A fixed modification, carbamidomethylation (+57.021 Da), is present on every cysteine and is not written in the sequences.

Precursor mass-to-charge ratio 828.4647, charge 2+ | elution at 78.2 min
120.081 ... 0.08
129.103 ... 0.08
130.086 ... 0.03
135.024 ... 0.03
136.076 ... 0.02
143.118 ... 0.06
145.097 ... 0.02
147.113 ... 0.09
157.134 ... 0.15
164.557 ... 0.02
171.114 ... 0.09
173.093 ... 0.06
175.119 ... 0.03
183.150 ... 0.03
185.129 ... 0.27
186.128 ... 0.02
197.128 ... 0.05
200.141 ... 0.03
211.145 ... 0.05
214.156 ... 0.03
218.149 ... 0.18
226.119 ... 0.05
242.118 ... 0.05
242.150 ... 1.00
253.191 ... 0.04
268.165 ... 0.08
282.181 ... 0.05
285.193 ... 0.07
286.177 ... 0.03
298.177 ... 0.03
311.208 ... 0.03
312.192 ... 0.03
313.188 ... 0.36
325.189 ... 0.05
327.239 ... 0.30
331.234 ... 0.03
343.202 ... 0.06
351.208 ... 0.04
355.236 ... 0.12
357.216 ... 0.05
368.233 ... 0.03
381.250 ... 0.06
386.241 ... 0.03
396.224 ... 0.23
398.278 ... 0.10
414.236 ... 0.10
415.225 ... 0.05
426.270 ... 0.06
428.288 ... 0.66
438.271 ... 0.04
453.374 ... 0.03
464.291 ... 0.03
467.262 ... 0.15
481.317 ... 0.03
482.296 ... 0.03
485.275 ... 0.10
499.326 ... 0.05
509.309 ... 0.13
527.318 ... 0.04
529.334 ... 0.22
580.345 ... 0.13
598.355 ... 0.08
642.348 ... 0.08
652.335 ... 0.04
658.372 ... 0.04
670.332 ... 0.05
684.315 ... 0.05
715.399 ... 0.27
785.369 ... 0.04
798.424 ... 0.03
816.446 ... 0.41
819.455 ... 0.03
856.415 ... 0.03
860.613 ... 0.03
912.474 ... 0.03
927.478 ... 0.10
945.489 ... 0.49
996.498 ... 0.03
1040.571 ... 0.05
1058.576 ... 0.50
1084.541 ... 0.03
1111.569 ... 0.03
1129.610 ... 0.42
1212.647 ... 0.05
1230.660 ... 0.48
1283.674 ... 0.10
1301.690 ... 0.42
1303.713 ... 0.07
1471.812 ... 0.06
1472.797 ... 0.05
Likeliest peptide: no reliable match
Precursor neutral mass: 1654.915 Da

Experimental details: Proteolysis was carried out with trypsin. For these measurements the instrument was Q Exactive HF.